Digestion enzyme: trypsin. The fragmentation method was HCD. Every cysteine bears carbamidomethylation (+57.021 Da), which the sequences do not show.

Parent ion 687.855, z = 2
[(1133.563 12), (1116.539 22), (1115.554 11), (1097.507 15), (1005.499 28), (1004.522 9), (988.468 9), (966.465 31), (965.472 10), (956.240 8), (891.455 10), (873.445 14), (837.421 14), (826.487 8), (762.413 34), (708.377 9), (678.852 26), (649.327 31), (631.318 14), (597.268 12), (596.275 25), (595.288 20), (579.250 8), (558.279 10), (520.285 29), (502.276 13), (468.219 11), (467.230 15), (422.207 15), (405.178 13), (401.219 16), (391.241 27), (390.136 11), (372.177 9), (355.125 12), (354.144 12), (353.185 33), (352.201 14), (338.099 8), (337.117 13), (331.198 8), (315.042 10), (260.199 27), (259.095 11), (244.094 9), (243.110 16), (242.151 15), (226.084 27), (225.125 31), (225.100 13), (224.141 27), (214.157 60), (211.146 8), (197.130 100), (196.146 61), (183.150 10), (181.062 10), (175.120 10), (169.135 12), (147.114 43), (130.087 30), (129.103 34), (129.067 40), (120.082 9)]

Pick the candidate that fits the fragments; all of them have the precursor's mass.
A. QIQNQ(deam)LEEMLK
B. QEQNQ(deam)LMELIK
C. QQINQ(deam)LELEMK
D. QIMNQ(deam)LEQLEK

QIQNQ(deam)LEEMLK, choice A.

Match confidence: 95%
Other candidates: QIQN(deam)QLEEMLK (confidence 5%)
Ions assigned for the first candidate: 129.103 is y(1)-H2O, 130.087 is y(1)-NH3, 147.114 is y(1), 214.157 is a(2), 224.141 is b(2)-H2O, 225.125 is b(2)-NH3, 242.151 is b(2), 243.110 is internal QN, 244.094 is internal NQ(deam), 259.095 is internal EE, 260.199 is y(2), 352.201 is b(3)-H2O, 353.185 is b(3)-NH3, 372.177 is internal Q(deam)LE, 390.136 is internal EEM, 391.241 is y(3), 467.230 is b(4)-NH3, 502.276 is y(4)-H2O, 520.285 is y(4), 558.279 is y(9)-H2O^2+, 595.288 is b(5)-H2O, 596.275 is b(5)-NH3, 631.318 is y(5)-H2O, 649.327 is y(5), 678.852 is precursor-H2O^2+, 708.377 is b(6)-H2O, 762.413 is y(6), 837.421 is b(7)-H2O, 873.445 is y(7)-H2O, 891.455 is y(7), 966.465 is b(8)-H2O, 988.468 is y(8)-NH3, 1005.499 is y(8), 1097.507 is b(9)-H2O, 1115.554 is y(9)-H2O, 1116.539 is y(9)-NH3, 1133.563 is y(9)